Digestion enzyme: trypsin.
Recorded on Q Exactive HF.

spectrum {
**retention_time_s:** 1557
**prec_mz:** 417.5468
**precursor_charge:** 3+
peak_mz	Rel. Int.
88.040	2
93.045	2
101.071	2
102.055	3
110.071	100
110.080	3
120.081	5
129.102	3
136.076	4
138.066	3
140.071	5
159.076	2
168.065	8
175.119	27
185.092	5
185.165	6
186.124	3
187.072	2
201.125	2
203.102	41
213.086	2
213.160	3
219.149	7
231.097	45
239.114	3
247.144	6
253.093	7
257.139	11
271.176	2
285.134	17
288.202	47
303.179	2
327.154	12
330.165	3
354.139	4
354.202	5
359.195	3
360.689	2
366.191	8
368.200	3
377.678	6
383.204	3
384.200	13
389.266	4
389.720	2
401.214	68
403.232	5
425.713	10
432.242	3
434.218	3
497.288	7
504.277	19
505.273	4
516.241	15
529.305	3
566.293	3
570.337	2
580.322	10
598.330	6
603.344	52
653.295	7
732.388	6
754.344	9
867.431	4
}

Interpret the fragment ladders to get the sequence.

The 3+ precursor at m/z 417.5468 corresponds to a neutral mass of 1249.619 Da.

y ions: C-terminus first, starting mass water plus a proton (19.018):
y1 175.119: +156.101 = R
y3 401.214: +226.095 = possibly E + P (order not shown)
y4 516.241: +115.027 = D
y5 653.295: +137.054 = H
y6 754.344: +101.049 = T
y7 867.431: +113.087 = L/I
Last y -> MH+ (whole peptide): 383.19 = a gap, not read here

b ions, from the N-terminus, starting at a proton (1.007):
b2 285.134: +284.127 = possibly F + H (order not shown)
b3 384.200: +99.066 = V
b4 497.288: +113.088 = L/I
b5 598.330: +101.042 = T

These singly charged ions give only part of the sequence: (284.127 Da)VLTHD(226.095 Da)R. Each L may be isoleucine.

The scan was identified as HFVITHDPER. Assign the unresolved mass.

HF accounts for the 284.127 gap (calc. 284.127).
PE accounts for the 226.095 gap (calc. 226.095).
The peptide's calculated mass is 1249.620 Da.

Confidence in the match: firm
Identified fragments: imm H at 110.071, y3 at 401.214, y1 at 175.119, b2 at 285.134, y4 at 516.241, b3 at 384.200, y5²⁺ at 327.154, a2 at 257.139, b5-H2O at 580.322, b7²⁺ at 425.713, y6 at 754.344, b3-H2O at 366.191, int. HD at 253.093, int. FV-CO at 219.149, y5 at 653.295, b4 at 497.288, int. FV at 247.144, b5 at 598.330, int. VI-CO at 185.165, y6²⁺ at 377.678, imm F at 120.081, int. DP-CO at 185.092, y7 at 867.431, int. THD at 354.139, imm E at 102.055, int. TH at 239.114, int. VI at 213.160, b6²⁺ at 368.200, y3-H2O at 383.204, b6-H2O²⁺ at 359.195, y7²⁺ at 434.218, int. DP at 213.086, imm D at 88.040, a5 at 570.337
Apparently also in the isolation window: TEVTDLR/2 at m/z 417.22, with b2 at 231.097, y2 at 288.202, b3 at 330.165, y3 at 403.232, y4 at 504.277, y5 at 603.344, y6 at 732.388